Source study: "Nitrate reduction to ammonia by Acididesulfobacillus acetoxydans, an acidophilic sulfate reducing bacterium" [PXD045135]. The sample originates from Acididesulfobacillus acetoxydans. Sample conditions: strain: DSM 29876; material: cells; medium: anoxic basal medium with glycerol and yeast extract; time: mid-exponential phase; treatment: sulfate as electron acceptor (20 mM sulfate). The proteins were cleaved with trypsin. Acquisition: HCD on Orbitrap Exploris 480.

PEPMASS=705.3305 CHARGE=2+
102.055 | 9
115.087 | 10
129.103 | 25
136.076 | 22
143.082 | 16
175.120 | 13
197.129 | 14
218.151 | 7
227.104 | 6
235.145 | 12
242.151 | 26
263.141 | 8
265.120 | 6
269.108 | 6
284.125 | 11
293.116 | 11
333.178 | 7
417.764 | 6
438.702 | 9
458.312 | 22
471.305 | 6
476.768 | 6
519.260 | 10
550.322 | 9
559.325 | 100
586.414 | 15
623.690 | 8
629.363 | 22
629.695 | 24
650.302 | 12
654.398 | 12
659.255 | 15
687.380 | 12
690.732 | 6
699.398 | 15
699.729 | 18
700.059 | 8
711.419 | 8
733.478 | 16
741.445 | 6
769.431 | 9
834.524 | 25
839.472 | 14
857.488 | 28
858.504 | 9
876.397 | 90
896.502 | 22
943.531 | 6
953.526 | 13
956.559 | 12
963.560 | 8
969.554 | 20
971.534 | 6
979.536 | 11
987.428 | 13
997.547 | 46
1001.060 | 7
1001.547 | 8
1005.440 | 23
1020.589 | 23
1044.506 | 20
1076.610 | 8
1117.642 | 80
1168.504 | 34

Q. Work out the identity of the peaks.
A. 218.151 -> y2 +AK; 333.178 -> y3 +D; 519.260 -> y4 +W; 650.302 -> y5 +M; 876.397 -> y7 +PE; 438.702 -> y7^2; 1005.440 -> y8 +E; 1168.504 -> y9 +Y; 143.082 -> b2 +AA; 242.151 -> b3 +V; 129.103 -> y1-H2O; 987.428 -> y8-H2O; 115.087 -> a2; 659.255 -> internal PEMWD; 102.055 -> imm. E; 136.076 -> imm. Y

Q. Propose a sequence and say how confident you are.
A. AAVYEPEMWDAK
Probability correct: 99%
Also possible: none
Another precursor seems to contribute: IDGRVIGQGTPGETFKGLLR/3 at m/z 705.40, with 175.120 -> y1; 458.312 -> y4; 654.398 -> b6; 711.419 -> b7; 733.478 -> y6; 834.524 -> y7; 839.472 -> b8; 896.502 -> b9; 997.547 -> b10; 1020.589 -> y9; 1117.642 -> y10